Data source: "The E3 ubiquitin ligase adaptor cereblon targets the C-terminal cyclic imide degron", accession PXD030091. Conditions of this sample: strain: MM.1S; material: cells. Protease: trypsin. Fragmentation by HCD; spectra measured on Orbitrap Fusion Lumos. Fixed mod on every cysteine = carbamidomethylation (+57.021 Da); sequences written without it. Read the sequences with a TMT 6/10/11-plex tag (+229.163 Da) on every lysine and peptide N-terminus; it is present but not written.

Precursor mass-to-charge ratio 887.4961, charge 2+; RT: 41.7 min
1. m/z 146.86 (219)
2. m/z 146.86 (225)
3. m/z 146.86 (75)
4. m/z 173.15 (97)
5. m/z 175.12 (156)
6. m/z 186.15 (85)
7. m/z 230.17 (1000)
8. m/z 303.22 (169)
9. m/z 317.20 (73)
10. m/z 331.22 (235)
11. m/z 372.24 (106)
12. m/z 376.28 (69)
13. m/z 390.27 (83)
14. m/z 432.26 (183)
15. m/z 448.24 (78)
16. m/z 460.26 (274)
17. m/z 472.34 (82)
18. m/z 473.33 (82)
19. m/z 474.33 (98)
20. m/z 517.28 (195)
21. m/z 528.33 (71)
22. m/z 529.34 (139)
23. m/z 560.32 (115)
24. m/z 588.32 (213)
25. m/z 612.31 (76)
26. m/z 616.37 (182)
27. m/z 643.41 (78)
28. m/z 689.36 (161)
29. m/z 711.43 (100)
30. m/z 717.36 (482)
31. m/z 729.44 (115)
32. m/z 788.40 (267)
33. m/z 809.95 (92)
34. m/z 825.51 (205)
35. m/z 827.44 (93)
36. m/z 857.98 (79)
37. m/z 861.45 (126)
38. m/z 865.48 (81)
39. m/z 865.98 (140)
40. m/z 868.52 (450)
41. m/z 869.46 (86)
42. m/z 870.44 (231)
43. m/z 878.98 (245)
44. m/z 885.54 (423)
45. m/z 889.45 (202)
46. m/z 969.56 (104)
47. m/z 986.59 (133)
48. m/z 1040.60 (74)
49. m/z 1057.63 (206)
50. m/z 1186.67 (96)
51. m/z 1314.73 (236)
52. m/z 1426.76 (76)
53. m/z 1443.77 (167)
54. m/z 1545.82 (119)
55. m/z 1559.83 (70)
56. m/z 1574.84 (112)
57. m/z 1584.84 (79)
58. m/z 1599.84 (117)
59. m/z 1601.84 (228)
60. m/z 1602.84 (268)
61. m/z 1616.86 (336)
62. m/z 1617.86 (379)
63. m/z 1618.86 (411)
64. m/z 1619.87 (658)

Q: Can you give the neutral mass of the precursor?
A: Using (m/z − 1.00728) × 2, the mass is 1772.978 Da.

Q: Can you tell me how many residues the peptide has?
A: The peptide has 13 residues.

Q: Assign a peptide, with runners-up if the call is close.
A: {"TEGAEATPGAQKR": "high, 99%"}

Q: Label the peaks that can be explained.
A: y1 175.12 | cleaved tag 230.17 | a1 303.22 | b1 331.22 | a2 432.26 | b2 460.26 | b3 517.28 | a4 560.32 | b4 588.32 | y3-NH3 643.41 | a5 689.36 | internal PGAQK 711.43 | b5 717.36 | b6 788.40 | a7 861.45 | y6-NH3 868.52 | precursor-NH3++ 878.98 | y6 885.54 | b7 889.45 | y7-NH3 969.56 | y7 986.59 | y8-NH3 1040.60 | y8 1057.63 | y9 1186.67 | y11 1314.73 | y12-NH3 1426.76 | y12 1443.77